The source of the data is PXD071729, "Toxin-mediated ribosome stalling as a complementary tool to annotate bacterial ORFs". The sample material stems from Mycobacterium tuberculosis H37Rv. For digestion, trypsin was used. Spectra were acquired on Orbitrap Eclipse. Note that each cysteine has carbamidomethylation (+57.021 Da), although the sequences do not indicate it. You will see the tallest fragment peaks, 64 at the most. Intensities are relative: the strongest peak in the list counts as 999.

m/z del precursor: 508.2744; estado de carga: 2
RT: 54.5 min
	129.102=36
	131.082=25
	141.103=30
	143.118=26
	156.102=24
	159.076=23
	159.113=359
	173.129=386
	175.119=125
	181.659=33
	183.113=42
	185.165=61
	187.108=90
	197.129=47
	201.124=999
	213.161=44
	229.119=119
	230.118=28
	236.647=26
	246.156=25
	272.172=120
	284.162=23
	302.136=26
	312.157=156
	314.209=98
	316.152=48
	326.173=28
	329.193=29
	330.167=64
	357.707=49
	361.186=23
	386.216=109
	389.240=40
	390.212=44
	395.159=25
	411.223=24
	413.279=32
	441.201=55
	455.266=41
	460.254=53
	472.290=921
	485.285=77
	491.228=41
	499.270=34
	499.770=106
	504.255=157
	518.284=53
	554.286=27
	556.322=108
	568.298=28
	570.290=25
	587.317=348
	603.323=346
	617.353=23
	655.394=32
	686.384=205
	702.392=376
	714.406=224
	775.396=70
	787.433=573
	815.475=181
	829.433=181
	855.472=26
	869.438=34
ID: DITVDPVTR
Probability correct: 0.99
Other contenders: none close
Mods: none | Chemical formula: C43H74N12O16 | Calculated monoisotopic mass: 1014.5346 Da | Mass error: -0.3 ppm | Measured neutral mass: 1014.534 Da | Order not fixed by the main ion series: D1-I2, P6-T8
Assignments: 175.119 [y1] | 197.129 [int(PV)] | 201.124 [a2] | 229.119 [b2] | 236.647 [y4++] | 312.157 [b3-H2O] | 314.209 [int(ITV)] | 316.152 [int(TVD)] | 330.167 [b3] | 411.223 [b4-H2O] | 455.266 [y4-NH3] | 472.290 [y4] | 499.270 [parent-H2O++] | 570.290 [y5-NH3] | 587.317 [y5] | 686.384 [y6] | 787.433 [y7]